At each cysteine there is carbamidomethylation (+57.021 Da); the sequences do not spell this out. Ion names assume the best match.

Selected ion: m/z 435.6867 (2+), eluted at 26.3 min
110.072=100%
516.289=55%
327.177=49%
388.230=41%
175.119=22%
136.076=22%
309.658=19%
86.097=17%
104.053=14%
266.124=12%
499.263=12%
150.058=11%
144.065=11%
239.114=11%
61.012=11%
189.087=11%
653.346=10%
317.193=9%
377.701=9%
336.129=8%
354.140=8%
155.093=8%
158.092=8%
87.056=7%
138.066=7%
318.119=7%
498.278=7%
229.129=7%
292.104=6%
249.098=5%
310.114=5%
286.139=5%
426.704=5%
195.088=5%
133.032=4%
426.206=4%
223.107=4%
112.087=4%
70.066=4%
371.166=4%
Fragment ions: -
Interpretation: unassigned
Neutral mass: 869.359 Da

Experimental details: The sample was taken from Caulobacter vibrioides. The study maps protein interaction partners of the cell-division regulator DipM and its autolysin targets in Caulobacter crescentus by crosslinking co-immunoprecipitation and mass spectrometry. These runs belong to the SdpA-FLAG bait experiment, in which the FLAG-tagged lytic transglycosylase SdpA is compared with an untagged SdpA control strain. The sample: strain: NA1000 derivative; material: cells; extract: anti-FLAG co-immunoprecipitation after formaldehyde crosslinking. Peptides were generated by digestion with trypsin. The measurements used Q Exactive Plus as the mass spectrometer and HCD for fragmentation.